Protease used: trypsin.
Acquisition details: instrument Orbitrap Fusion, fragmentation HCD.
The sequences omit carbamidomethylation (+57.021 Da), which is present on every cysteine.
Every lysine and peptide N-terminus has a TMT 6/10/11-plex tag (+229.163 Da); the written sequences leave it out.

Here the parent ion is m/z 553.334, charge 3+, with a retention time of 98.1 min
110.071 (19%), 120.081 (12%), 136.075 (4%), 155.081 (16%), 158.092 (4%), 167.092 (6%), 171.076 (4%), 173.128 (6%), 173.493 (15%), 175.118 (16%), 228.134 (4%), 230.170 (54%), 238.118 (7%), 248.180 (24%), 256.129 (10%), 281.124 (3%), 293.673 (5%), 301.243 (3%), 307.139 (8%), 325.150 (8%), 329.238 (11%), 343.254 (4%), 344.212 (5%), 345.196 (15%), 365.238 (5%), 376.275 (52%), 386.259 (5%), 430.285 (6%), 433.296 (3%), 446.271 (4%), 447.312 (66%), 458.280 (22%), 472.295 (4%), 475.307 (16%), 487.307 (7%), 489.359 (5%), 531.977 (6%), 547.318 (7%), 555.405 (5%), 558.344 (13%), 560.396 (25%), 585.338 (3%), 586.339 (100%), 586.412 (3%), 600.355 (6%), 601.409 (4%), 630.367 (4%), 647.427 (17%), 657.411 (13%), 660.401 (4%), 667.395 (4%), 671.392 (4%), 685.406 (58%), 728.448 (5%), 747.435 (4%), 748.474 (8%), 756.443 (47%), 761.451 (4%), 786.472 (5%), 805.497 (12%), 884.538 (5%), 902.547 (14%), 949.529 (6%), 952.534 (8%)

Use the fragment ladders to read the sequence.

The neutral mass is 1656.980 Da for the 3+ precursor at m/z 553.334.

y ladder (C-terminus first), start = water + proton (19.018):
y1 376.275: +357.257 = K(+229.16)
y2 447.312: +71.037 = A
y3 560.396: +113.084 = L/I
y4 647.427: +87.031 = S
y5 748.474: +101.047 = T
y6 805.497: +57.023 = G
y7 902.547: +97.050 = P
Between the last y ion and the whole peptide (MH+): 755.44 = an unassigned stretch

The b series is read from the N-terminus and starts from a proton (1.007):
b1 345.196: +344.189 = D with the terminal +229.16
b2 458.280: +113.084 = L/I
b3 586.339: +128.059 = Q
b4 685.406: +99.067 = V
b5 756.443: +71.037 = A

We match the spectrum to DLQVAPGTSLAK, calculated mass 1656.982 Da. The ladders do not distinguish L from I.

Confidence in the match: high
What each peak is: 586.339: b3 | 447.312: y2 | 685.406: b4 | 230.170: tag ion | 376.275: y1 | 756.443: b5 | 560.396: y3 | 458.280: b2 | 647.427: y4 | 155.081: int(PG) | 345.196: b1 | 902.547: y7 | 657.411: a4 | 558.344: a3 | 805.497: y6 | 256.129: int(PGT) | 748.474: y5 | 238.118: int(PGT-H2O) | 430.285: a2 | 728.448: a5 | 884.538: y7-H2O | 667.395: b4-H2O | 228.134: int(QV)